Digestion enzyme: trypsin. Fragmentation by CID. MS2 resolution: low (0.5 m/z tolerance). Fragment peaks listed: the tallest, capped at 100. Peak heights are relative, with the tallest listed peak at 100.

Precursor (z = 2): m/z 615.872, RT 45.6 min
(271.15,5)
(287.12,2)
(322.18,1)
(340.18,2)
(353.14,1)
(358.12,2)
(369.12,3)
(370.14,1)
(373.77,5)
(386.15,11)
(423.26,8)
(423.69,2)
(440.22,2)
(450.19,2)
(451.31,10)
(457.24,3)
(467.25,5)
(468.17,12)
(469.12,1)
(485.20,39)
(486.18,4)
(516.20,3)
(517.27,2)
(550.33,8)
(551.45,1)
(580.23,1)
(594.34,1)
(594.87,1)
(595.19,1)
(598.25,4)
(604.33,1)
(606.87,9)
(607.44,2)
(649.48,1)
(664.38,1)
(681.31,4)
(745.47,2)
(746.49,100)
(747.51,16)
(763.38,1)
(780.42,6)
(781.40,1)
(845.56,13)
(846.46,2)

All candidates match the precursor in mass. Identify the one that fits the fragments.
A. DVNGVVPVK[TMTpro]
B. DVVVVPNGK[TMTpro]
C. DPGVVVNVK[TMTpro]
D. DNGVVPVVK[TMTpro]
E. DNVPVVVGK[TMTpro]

D.

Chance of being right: 0.99
Labelled peaks:
- y4, 746.49
- b5, 485.20
- y4 iso1, 747.51
- y5, 845.56
- b5-NH3, 468.17
- b4, 386.15
- y1, 451.31
- precursor-H2O^2, 606.87
- y2, 550.33
- y5^2, 423.26
- b8, 780.42
- y4^2, 373.77
- b5-H2O, 467.25
- b5 iso1, 486.18
- b7, 681.31
- a5, 457.24
- b4-NH3, 369.12
- y5 iso1, 846.46
- b8 iso1, 781.40
- y2 iso1, 551.45
- b5-NH3 iso1, 469.12